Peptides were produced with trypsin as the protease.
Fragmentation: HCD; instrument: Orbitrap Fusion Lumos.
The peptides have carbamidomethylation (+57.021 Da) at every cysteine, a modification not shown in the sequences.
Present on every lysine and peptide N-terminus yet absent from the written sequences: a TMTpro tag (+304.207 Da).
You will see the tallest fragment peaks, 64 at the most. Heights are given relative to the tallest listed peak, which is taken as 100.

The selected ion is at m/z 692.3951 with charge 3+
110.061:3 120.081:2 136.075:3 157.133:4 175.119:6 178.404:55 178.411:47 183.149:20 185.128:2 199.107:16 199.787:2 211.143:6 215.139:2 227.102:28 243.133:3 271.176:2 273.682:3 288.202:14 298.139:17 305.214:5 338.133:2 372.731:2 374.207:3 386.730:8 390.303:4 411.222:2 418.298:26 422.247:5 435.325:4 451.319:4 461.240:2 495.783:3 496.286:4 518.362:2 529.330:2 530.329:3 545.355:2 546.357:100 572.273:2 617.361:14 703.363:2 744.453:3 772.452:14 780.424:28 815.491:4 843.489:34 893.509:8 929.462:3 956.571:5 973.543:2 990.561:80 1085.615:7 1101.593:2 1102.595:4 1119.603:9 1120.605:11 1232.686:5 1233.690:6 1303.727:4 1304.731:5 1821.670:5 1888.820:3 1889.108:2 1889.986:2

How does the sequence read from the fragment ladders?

The precursor's neutral mass is 2074.163 Da, given m/z 692.3951 and charge 3+.

From the C-terminus, the y series, with water plus one proton (19.018) as its origin:
y1 175.119: +156.101 = R
y2 288.202: +113.083 = L/I
y4 530.329: +242.127 = a gap consistent with E + L/I
y5 617.361: +87.032 = S
y6 780.424: +163.063 = Y
y7 893.509: +113.085 = L/I
y8 990.561: +97.052 = P
y9 1119.603: +129.042 = E
y10 1232.686: +113.083 = L/I
y11 1303.727: +71.041 = A
Last y ion to whole peptide (MH+): 771.44 = a gap that this step does not resolve

We read the b series from the N-terminus, starting from a proton (1.007):
b1 418.298: +417.291 = L/I with the terminal +304.21
b2 546.357: +128.059 = Q
b4 772.452: +226.095 = a gap consistent with E + P
b5 843.489: +71.037 = A
b6 956.571: +113.082 = L/I
b7 1085.615: +129.044 = E

These singly charged ions give only part of the sequence: LQ<226.095>ALEPLYS<242.127>LR. L stands for leucine or isoleucine, which have the same mass.

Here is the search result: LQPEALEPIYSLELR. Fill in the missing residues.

The gap of 226.095 is PE, calculated 226.095.
The gap of 242.127 is LE, calculated 242.127.
The whole peptide comes to 2074.163 Da, against 2074.163 measured.

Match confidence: high, 99%
Annotated peaks: 136.075 = imm. Y; 157.133 = int AL-CO; 175.119 = y1; 183.149 = int PI-CO; 185.128 = int AL; 199.107 = int PE-CO; 211.143 = int PI; 215.139 = int LE-CO; 227.102 = int PE; 243.133 = int LE; 271.176 = y2-NH3; 288.202 = y2; 298.139 = int PEA; 305.214 = cleaved tag; 374.207 = int PIY; 390.303 = a1; 411.222 = int PEAL; 418.298 = b1; 461.240 = int PIYS; 495.783 = y8(2+); 496.286 = y8(2+) M+1; 518.362 = a2; 529.330 = b2-NH3; 530.329 = y4; 546.357 = b2; 617.361 = y5; 703.363 = int PIYSLE; 744.453 = a4; 772.452 = b4; 780.424 = y6; 815.491 = a5; 843.489 = b5; 893.509 = y7; 956.571 = b6; 973.543 = y8-NH3; 990.561 = y8; 1085.615 = b7; 1101.593 = y9-H2O; 1119.603 = y9; 1120.605 = y9 M+1; 1232.686 = y10; 1233.690 = y10 M+1; 1303.727 = y11; 1304.731 = y11 M+1